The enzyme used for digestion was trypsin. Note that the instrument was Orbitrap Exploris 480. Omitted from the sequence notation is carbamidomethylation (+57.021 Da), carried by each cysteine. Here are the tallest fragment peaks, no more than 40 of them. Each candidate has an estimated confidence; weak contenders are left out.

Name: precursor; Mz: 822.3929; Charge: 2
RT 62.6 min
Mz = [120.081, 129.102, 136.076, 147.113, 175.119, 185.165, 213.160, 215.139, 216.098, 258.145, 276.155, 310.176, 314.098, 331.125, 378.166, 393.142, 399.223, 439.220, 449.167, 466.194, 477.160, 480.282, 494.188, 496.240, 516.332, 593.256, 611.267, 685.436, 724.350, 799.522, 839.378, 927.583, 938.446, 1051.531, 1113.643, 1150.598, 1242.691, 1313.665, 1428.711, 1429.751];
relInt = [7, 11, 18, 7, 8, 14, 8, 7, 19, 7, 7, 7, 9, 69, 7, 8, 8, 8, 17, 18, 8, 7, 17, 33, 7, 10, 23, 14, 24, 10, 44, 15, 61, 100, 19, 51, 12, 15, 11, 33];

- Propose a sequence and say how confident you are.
  TNDYVIVDIDGYEK
Match confidence: confident, 99%
Other candidates: none found

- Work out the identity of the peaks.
  1051.531	y9
331.125	b3
938.446	y8
1150.598	y10
839.378	y7
496.240	y4
724.350	y6
611.267	y5
216.098	b2
466.194	a4
136.076	immonium Y
494.188	b4
1313.665	y11
185.165	internal-VI-CO
129.102	y1-H2O
593.256	b5
314.098	b3-NH3
477.160	b4-NH3
213.160	internal-VI
439.220	y3
393.142	internal-NDY
147.113	y1
378.166	internal-DYV
258.145	y2-H2O
276.155	y2

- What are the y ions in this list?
  y1, y2, y3, y4, y5, y6, y7, y8, y9, y10 and y11.

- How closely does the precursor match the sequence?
  Error -0.8 ppm vs. calculated m/z 822.3936.

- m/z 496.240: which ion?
  The identity of the m/z 496.240 peak is y4: the last 4 residues (GYEK), charge 1+.

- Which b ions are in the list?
  b2, b3, b4 and b5.